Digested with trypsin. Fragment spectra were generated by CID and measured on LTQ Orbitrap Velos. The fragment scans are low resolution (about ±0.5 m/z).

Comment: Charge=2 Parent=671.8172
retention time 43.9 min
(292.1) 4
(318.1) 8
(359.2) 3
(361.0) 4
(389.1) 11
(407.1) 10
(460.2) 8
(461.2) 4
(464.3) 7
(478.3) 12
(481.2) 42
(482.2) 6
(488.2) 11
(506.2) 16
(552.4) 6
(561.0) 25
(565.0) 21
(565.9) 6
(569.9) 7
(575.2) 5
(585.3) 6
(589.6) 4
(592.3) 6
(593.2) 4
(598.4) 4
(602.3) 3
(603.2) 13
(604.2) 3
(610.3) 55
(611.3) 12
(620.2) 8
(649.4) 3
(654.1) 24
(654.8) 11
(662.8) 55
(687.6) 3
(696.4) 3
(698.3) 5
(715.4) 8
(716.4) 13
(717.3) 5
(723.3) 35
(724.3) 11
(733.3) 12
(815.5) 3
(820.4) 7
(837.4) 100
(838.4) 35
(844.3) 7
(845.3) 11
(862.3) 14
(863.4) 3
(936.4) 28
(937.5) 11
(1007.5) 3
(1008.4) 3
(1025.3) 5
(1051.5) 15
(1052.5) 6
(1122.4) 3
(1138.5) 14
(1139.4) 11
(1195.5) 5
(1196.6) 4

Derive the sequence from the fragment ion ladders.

In neutral form, the 2+ precursor at m/z 671.8172 has a mass of 1341.620 Da.

With water plus a proton (19.018) as the starting point, the y ladder from the C-terminus reads:
y ion 318.1: +299.1 = a gap that could be L/I + W
y ion 481.2: +163.1 = Y
y ion 610.3: +129.1 = E
y ion 723.3: +113.0 = L/I
y ion 837.4: +114.1 = N
y ion 936.4: +99.0 = V
y ion 1051.5: +115.1 = D
y ion 1138.5: +87.0 = S
y ion 1195.5: +57.0 = G
Last y ion to MH+: 147.1 = F

b ions read from the N-terminal end; the starting point is a proton (1.007):
b ion 292.1: +291.1 = a gap that could be K/Q + Y
b ion 407.1: +115.0 = D
b ion 506.2: +99.1 = V
b ion 620.2: +114.0 = N
b ion 733.3: +113.1 = L/I
b ion 862.3: +129.0 = E
b ion 1025.3: +163.0 = Y
What remains between the final b ion and the whole peptide (MH+, less water)? 299.3 = a gap that could be L/I + W

Combined: FGSDVNLEY[299.1 Da]. These steps give only the mass of each gap. Read L as L or I.

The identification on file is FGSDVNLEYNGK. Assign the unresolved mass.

299.1 = NGK (calculated 299.159)
The peptide's calculated mass is 1341.620 Da.

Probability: 0.99
Labelled peaks:
| m/z | ion |
|---|---|
| 318.1 | y3 |
| 481.2 | y4 |
| 610.3 | y5 |
| 723.3 | y6 |
| 837.4 | y7 |
| 936.4 | y8 |
| 1051.5 | y9 |
| 1138.5 | y10 |
| 569.9 | y10(2+) |
| 1195.5 | y11 |
| 598.4 | y11(2+) |
| 292.1 | b3 |
| 407.1 | b4 |
| 506.2 | b5 |
| 620.2 | b6 |
| 733.3 | b7 |
| 862.3 | b8 |
| 1025.3 | b9 |
| 464.3 | y4-NH3 |
| 820.4 | y7-NH3 |
| 561.0 | y10-H2O(2+) |
| 389.1 | b4-H2O |
| 488.2 | b5-H2O |
| 602.3 | b6-H2O |
| 603.2 | b6-NH3 |
| 715.4 | b7-H2O |
| 716.4 | b7-NH3 |
| 844.3 | b8-H2O |
| 845.3 | b8-NH3 |
| 1007.5 | b9-H2O |
| 1008.4 | b9-NH3 |
| 1122.4 | b10-NH3 |
| 478.3 | a5 |
| 662.8 | precursor-H2O(2+) |
| 482.2 | y4 13C |
| 604.2 | b6-NH3 13C |
| 611.3 | y5 13C |
| 717.3 | b7-NH3 13C |
| 724.3 | y6 13C |
| 838.4 | y7 13C |
| 863.4 | b8 13C |
| 937.5 | y8 13C |
| 1052.5 | y9 13C |